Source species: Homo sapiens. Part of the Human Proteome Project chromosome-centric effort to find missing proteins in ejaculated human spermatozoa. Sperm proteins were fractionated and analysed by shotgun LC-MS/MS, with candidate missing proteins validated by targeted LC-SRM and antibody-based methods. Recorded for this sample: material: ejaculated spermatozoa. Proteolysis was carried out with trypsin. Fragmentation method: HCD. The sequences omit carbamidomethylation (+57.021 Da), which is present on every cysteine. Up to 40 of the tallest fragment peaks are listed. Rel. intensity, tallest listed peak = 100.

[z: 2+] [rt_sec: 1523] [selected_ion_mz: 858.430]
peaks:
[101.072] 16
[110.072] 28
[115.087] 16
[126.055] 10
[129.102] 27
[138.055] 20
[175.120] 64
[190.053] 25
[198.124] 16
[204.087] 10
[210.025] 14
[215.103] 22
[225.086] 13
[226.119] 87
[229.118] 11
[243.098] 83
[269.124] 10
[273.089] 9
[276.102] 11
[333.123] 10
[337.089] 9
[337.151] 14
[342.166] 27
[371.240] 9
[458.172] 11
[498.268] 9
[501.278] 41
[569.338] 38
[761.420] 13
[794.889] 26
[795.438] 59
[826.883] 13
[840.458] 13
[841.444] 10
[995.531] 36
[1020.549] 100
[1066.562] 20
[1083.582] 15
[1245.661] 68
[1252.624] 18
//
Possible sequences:
- (ac)-AEVEPQPQPEPTPVR (secure, 99%)
Elemental formula: C75H118N20O26 | Calculated monoisotopic mass: 1714.8526 Da | Intensity explained: 58% | Bond coverage: 8 of 14 | Protein: Glyceraldehyde-3-phosphate dehydrogenase, testis-specific (GAPDHS, O14556) | Protein positions: 34-48 | Order not shown by the fragments: A1-E2, P5-Q6, P7-Q8, P9-E10, P11-T12, P13-V14
Annotated peaks:
mz,ion
175.120,y1 +R
371.240,y3 +PV
569.338,y5 +PT
795.438,y7 +PE
1020.549,y9 +PQ
1245.661,y11 +PQ
243.098,b2 +(ac)-AE
342.166,b3 +V
225.086,b2-H2O
215.103,a2
198.124,int(PQ-CO)
226.119,int(PQ)
229.118,int(EV)
101.072,Q immonium